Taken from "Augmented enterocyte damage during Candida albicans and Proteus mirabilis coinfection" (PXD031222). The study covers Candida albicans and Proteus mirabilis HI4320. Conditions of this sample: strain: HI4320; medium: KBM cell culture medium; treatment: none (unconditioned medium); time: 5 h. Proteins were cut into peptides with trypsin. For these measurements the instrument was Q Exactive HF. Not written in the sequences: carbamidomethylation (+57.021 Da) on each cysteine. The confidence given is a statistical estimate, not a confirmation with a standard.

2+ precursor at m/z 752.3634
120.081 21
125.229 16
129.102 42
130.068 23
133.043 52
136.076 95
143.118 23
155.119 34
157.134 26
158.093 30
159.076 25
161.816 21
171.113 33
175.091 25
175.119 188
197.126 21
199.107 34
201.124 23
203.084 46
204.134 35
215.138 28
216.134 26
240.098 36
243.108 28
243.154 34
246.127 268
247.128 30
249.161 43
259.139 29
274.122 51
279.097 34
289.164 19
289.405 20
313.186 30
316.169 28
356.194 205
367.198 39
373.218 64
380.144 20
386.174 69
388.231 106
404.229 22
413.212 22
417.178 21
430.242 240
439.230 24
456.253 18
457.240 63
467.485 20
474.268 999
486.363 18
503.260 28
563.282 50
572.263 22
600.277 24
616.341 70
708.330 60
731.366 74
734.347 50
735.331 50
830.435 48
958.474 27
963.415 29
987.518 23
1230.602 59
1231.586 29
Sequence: CIGTNQVDLDAAAR
Reliability: 99%
Chemical formula: C60H102N20O23S
Theoretical neutral mass: 1502.7147 Da
Precursor mass error: -1.7 ppm
Share of listed intensity explained: 24%
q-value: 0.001
Organism: Proteus mirabilis
Observed mass: 1502.712 Da
Cleavage: one end was not made by the enzyme
Ion assignments: 133.04 -> a1+ | 158.09 -> y1-NH3+ | 175.12 -> y1+ | 246.13 -> a2+ | 274.12 -> b2+ | 388.23 -> y4+ | 503.26 -> y5+ | 616.34 -> y6+ | 731.37 -> y7+ | 830.44 -> y8+ | 1230.60 -> y12+